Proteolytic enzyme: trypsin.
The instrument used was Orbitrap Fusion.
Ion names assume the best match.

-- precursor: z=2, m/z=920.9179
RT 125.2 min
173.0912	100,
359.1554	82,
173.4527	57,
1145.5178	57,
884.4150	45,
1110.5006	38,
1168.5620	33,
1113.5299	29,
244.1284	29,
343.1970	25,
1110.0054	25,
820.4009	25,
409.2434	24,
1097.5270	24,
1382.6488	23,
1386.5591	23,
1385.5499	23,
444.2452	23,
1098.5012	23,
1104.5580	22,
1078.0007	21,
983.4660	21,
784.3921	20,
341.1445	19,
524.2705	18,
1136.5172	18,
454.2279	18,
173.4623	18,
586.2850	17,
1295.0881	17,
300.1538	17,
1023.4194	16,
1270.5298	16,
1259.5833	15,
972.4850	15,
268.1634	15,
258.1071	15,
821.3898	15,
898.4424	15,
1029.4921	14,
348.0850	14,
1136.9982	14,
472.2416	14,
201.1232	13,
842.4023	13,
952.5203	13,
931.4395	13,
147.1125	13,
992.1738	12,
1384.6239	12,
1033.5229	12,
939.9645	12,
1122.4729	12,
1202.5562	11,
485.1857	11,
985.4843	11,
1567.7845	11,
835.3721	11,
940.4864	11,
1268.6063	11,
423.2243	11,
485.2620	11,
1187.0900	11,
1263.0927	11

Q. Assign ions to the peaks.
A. [(147.1125, "y1"), (423.2243, "y3"), (586.2850, "y4"), (820.4009, "y6"), (983.4660, "y7"), (1270.5298, "y10"), (1385.5499, "y11"), (173.0912, "b2"), (343.1970, "b4"), (268.1634, "b3-H2O"), (1386.5591, "y11 isotope")]

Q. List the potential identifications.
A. ATIGIDGDN(deam)YSFYFEK
Confidence in the match: very likely
Competing matches: none close

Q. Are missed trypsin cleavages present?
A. The peptide contains none.

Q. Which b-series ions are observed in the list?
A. b2 and b4.